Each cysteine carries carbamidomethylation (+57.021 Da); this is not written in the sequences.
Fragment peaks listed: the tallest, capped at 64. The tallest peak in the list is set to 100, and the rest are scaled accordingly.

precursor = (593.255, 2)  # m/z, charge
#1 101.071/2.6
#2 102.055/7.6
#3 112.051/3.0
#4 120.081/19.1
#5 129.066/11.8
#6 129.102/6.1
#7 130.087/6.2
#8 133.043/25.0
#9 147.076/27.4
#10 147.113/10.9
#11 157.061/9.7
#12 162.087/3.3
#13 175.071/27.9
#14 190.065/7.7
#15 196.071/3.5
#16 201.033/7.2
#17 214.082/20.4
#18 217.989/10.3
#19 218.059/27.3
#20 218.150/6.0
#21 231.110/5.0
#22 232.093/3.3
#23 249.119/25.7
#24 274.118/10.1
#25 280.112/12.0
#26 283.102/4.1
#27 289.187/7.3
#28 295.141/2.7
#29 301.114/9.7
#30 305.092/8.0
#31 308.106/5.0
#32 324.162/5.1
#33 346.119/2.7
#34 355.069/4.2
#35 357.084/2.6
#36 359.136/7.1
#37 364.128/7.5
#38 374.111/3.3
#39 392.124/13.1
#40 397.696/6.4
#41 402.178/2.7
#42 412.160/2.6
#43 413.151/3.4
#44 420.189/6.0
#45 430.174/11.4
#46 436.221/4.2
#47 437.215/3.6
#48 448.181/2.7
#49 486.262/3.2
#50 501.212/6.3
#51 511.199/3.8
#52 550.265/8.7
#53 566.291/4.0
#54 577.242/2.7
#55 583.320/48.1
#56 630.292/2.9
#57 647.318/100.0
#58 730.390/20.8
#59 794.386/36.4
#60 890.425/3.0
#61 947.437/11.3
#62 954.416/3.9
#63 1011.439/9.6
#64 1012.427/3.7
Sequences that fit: {"SSGCFPNM(ox)AAK": "99%"}
Modified residues: oxidation on M8 | Monoisotopic mass: 1184.4954 Da | Intensity explained: 78% | Bonds covered: 9 of 10 | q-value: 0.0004 | Source protein: Far upstream element-binding protein 3 (FUBP3, Q96I24) | Location: 457-467
Identified fragments:
#1 101.071/2.6 = unassigned
#2 102.055/7.6 = unassigned
#3 112.051/3.0 = unassigned
#4 120.081/19.1 = imm(F)
#5 129.066/11.8 = unassigned
#6 129.102/6.1 = y1-H2O+
#7 130.087/6.2 = y1-NH3+
#8 133.043/25.0 = imm(C(cam))
#9 147.076/27.4 = a2+
#10 147.113/10.9 = y1+
#11 157.061/9.7 = b2-H2O+
#12 162.087/3.3 = unassigned
#13 175.071/27.9 = b2+
#14 190.065/7.7 = internal-GC-CO
#15 196.071/3.5 = unassigned
#16 201.033/7.2 = unassigned
#17 214.082/20.4 = b3-H2O+
#18 217.989/10.3 = unassigned
#19 218.059/27.3 = internal-GC
#20 218.150/6.0 = y2+
#21 231.110/5.0 = unassigned
#22 232.093/3.3 = b3+
#23 249.119/25.7 = unassigned
#24 274.118/10.1 = unassigned
#25 280.112/12.0 = internal-CF-CO
#26 283.102/4.1 = unassigned
#27 289.187/7.3 = y3+
#28 295.141/2.7 = unassigned
#29 301.114/9.7 = unassigned
#30 305.092/8.0 = internal-SGC
#31 308.106/5.0 = internal-CF
#32 324.162/5.1 = y6++
#33 346.119/2.7 = unassigned
#34 355.069/4.2 = unassigned
#35 357.084/2.6 = unassigned
#36 359.136/7.1 = internal-PNM(ox)
#37 364.128/7.5 = a4+
#38 374.111/3.3 = b4-H2O+
#39 392.124/13.1 = b4+
#40 397.696/6.4 = y7++
#41 402.178/2.7 = unassigned
#42 412.160/2.6 = unassigned
#43 413.151/3.4 = unassigned
#44 420.189/6.0 = unassigned
#45 430.174/11.4 = internal-PNM(ox)A
#46 436.221/4.2 = y4+
#47 437.215/3.6 = unassigned
#48 448.181/2.7 = unassigned
#49 486.262/3.2 = unassigned
#50 501.212/6.3 = internal-PNM(ox)AA
#51 511.199/3.8 = unassigned
#52 550.265/8.7 = y5+
#53 566.291/4.0 = unassigned
#54 577.242/2.7 = unassigned
#55 583.320/48.1 = y6-CH4SO+
#56 630.292/2.9 = y6-NH3+
#57 647.318/100.0 = y6+
#58 730.390/20.8 = y7-CH4SO+
#59 794.386/36.4 = y7+
#60 890.425/3.0 = y8-CH4SO+
#61 947.437/11.3 = y9-CH4SO+
#62 954.416/3.9 = y8+
#63 1011.439/9.6 = y9+
#64 1012.427/3.7 = unassigned

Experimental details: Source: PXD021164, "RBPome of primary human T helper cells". Sample from Homo sapiens. Conditions of this sample: material: CD4+ T helper cells (TH0 culture); treatment: UV crosslinking; extract: oligo-dT RNA interactome capture eluate, RNase treated. Proteins were subjected to digestion with trypsin. Fragmentation by HCD; spectra measured on Q Exactive HF.